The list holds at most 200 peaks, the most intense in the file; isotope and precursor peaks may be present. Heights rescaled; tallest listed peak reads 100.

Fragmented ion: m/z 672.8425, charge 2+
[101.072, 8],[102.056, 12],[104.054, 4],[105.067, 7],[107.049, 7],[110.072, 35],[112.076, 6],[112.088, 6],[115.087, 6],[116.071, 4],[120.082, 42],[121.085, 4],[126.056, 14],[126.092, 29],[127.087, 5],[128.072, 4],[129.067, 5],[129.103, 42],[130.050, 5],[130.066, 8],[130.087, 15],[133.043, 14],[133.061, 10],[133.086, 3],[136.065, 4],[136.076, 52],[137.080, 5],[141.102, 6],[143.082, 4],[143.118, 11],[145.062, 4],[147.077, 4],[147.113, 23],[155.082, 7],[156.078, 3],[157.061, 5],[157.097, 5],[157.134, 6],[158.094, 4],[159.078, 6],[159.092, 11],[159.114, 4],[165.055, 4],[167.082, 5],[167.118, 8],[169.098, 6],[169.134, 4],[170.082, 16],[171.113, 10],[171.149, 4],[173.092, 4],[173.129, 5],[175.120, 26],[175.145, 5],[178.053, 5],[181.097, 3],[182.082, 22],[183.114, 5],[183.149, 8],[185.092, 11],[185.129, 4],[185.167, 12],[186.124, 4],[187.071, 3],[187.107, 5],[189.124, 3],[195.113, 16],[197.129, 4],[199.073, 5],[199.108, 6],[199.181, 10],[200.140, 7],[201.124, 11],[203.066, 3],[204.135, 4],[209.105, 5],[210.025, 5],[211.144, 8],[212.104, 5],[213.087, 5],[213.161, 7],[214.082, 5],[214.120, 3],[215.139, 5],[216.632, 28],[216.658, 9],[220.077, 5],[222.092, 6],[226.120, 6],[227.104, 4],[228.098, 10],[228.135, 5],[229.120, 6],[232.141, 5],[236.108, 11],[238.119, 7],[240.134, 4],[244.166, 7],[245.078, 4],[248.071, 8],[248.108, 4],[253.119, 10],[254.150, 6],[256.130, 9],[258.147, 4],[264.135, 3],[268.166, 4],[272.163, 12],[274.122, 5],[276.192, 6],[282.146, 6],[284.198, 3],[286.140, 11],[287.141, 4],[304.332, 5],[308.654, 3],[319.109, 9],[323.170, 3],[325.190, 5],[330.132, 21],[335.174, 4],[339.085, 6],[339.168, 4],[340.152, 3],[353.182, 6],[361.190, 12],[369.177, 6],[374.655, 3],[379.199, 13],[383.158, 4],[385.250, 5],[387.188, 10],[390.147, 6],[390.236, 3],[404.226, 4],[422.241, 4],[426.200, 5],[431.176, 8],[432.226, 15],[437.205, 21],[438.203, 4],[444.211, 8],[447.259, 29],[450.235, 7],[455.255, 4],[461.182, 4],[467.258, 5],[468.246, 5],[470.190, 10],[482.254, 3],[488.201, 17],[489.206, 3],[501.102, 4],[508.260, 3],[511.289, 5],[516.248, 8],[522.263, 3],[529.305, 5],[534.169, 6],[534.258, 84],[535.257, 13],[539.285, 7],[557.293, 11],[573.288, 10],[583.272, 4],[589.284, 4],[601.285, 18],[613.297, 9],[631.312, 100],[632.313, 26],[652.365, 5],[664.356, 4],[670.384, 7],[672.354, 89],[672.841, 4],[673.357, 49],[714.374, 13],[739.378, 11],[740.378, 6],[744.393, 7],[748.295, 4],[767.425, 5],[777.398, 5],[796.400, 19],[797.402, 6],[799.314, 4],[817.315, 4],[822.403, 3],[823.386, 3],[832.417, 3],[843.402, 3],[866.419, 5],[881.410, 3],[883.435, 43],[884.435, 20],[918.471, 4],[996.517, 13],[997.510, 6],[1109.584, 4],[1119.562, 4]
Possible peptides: {"DK[Malonyl]TGIIPPPSAY": "secure"}
PTMs: malonylation on K2
Molecular formula: C61H93N13O21
Monoisotopic mass: 1343.6609 Da
Mass error: +7.1 ppm
Explained intensity: 28%
Bonds covered: 10 of 11
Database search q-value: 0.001
Precursor neutral mass: 1343.670 Da
Residues whose order the peaks leave open: D1-K2
Fragment ions: imm. Y (136.08); imm. Y+i (137.08); y1 (182.08); int. PSA-H2O (238.12); y2 (253.12); int. TGI-H2O (254.15); int. PSA (256.13); int. PPS-H2O (264.14); int. TGI (272.16); int. PPS (282.15); int. GII (284.20); b2 (330.13); y3 (340.15); int. PPSA (353.18); int. PPPS (379.20); int. TGII (385.25); b3 (431.18); y4 (437.21); y4+i (438.20); int. PPPSA (450.24); b4-H2O (470.19); b4 (488.20); b4+i (489.21); y5-H2O (516.25); y5 (534.26); y5+i (535.26); a5 (573.29); b5-H2O (583.27); b5 (601.29); y6-H2O (613.30); y6 (631.31); y6+i (632.31); precursor^2 (672.84); b6 (714.37); y7 (744.39)

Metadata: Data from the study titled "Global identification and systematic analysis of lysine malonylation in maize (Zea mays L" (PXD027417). Sampled organism(s): Zea mays. Recorded for this sample: strain: Qingnong-11; material: young leaves; time: four-leaf stage; setting: greenhouse, 25 °C; extract: anti-malonyllysine antibody enrichment of tryptic peptides. The protease here was trypsin. The measurements used Q Exactive Plus as the mass spectrometer and HCD for fragmentation.